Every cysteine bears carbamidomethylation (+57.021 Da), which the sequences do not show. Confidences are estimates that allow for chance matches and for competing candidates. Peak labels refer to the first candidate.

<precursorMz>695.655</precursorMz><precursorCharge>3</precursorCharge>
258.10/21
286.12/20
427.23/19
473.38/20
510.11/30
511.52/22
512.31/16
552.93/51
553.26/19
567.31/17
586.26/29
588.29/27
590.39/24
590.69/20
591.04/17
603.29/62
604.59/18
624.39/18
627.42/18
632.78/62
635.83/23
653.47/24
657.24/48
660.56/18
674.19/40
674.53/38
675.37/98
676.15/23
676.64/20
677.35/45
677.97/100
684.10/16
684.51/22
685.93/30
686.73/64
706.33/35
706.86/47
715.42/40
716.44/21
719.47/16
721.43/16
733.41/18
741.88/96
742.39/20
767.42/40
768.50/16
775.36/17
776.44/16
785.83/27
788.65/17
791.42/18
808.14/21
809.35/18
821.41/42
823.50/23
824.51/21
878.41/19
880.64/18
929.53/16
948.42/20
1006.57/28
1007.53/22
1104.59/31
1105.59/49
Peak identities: 473.38 y4+, 588.29 y5+, 675.37 y6+, 948.42 y8+, 567.31 y10++, 632.78 y11++, 741.88 y13++, 791.42 y14++, 603.29 b6+, 674.19 b7+, 821.41 b8+, 586.26 b6-NH3+
Candidate sequences:
1. GGFQNVAFMGQCISDANLR - 99%
Theoretical neutral mass: 2083.9568 Da
Intensity explained: 28%
Bonds covered: 9 of 18
Organism: Prymnesium parvum

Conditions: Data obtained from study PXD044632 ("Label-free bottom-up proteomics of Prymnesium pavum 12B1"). Derived from Prymnesium parvum. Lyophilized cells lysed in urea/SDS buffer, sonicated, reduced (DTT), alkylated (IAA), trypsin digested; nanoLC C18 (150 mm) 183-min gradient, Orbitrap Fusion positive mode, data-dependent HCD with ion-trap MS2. Conditions of this sample: strain: 12B1; material: lyophilized cell pellet; extract: tryptic peptides (urea/SDS lysate). The protease used was trypsin. The measurements used Orbitrap Fusion as the mass spectrometer and CID for fragmentation. Expect fragment mass errors of up to 0.5 m/z.